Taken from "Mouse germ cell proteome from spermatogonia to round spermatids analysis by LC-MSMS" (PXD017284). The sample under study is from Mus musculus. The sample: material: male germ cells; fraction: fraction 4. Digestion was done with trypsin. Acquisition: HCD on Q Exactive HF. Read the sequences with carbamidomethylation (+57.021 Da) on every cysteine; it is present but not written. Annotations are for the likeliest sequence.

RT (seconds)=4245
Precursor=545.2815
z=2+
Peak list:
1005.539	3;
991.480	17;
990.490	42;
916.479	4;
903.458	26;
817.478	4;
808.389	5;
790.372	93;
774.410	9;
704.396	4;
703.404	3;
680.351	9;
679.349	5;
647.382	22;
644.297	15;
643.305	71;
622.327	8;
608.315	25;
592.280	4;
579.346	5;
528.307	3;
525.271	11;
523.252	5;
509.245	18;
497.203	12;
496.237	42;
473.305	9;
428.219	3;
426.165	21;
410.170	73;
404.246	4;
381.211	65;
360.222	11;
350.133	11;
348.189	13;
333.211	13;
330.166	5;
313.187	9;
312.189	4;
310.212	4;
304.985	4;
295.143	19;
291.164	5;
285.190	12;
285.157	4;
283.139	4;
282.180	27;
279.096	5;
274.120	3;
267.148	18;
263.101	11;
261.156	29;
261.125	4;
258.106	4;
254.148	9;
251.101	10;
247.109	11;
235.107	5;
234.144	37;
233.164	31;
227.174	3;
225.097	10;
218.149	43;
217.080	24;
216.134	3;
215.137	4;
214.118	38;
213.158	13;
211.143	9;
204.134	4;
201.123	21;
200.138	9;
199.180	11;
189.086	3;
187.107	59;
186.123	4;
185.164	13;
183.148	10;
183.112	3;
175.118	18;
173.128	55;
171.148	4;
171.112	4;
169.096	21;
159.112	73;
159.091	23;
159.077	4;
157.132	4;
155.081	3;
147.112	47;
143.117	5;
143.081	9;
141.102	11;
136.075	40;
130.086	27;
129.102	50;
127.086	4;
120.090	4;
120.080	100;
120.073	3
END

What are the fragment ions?
147.112 -> y(1), 218.149 -> y(2), 381.211 -> y(3), 496.237 -> y(4), 643.305 -> y(5), 790.372 -> y(6), 903.458 -> y(7), 990.490 -> y(8), 187.107 -> b(2), 129.102 -> y(1)-H2O, 130.086 -> y(1)-NH3, 200.138 -> y(2)-H2O, 201.123 -> y(2)-NH3, 169.096 -> b(2)-H2O, 282.180 -> b(3)-H2O, 159.112 -> a(2), 233.164 -> internal-IF-CO, 235.107 -> internal-YA, 251.101 -> internal-DY-CO, 261.156 -> internal-IF, 263.101 -> internal-FD, 267.148 -> internal-FF-CO, 279.096 -> internal-DY, 295.143 -> internal-FF, 348.189 -> internal-SIF, 350.133 -> internal-DYA, 410.170 -> internal-FFD, 426.165 -> internal-FDY, 497.203 -> internal-FDYA, 523.252 -> internal-IFFD, 120.080 -> imm F, 136.075 -> imm Y

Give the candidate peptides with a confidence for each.
VSIFFDYAK
ID confidence: confident